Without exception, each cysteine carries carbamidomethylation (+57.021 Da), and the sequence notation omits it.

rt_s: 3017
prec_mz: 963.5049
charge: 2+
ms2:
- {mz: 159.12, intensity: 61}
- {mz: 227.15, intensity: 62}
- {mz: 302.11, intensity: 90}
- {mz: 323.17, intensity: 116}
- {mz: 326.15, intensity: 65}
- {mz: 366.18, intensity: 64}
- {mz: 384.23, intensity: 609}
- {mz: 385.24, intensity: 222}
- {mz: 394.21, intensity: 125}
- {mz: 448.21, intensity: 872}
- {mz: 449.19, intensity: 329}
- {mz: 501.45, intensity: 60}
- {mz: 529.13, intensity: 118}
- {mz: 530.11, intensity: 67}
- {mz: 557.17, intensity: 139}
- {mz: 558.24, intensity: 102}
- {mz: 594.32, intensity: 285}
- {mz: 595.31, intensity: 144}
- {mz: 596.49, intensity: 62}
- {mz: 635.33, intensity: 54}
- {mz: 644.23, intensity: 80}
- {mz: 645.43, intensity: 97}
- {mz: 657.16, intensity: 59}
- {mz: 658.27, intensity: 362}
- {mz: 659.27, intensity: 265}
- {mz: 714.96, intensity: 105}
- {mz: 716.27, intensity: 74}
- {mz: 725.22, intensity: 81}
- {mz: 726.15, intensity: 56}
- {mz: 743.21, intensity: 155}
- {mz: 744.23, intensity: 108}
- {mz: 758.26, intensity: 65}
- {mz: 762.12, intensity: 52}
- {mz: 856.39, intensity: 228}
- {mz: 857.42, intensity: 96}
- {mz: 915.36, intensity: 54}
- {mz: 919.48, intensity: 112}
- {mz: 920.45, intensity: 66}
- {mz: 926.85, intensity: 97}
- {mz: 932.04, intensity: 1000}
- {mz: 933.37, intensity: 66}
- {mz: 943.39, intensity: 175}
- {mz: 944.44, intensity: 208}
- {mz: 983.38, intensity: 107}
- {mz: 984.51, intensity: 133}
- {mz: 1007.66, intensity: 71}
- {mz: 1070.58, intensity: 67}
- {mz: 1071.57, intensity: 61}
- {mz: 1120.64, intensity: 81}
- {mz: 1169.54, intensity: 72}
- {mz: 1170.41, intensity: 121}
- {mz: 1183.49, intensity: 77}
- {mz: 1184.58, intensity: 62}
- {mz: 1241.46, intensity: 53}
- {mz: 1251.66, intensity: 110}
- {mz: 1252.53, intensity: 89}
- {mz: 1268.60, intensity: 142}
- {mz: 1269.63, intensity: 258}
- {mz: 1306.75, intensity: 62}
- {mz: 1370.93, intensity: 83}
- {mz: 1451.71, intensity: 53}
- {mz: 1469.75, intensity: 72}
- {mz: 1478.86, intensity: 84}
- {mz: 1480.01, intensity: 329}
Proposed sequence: PPQAYSVLSPEVPLPGM[+15.9949]K [95%]
Mods: oxidation on M17
Error: -0.8 ppm
Intensity explained: 39%
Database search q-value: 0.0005
Organism: Homo sapiens
Neutral mass: 1924.995 Da
Explained peaks: b3 323.17, a4 366.18, b4 394.21, y4 448.21, y4 isotope 449.19, a5 529.13, b5 557.17, b6 644.23, y6 658.27, b7-H2O 725.22, b7 743.21, b8 856.39, b8 isotope 857.42, b9 943.39, y9 983.38, y10 1070.58, b11 1169.54, y11 1183.49, y11 isotope 1184.58, b12-NH3 1251.66, b12-NH3 isotope 1252.53, b12 1268.60, b14 1478.86

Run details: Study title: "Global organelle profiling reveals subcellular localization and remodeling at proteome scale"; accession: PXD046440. Species listed for the study: Homo sapiens and Human coronavirus OC43. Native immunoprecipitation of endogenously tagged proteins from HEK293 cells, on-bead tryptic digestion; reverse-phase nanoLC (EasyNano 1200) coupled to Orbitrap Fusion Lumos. Conditions of this sample: strain: HEK293; material: cells. Proteolysis: trypsin. Instrument used: Orbitrap Fusion Lumos. Fragmentation used: HCD. Fragment masses are of low resolution, good to about 0.5 m/z.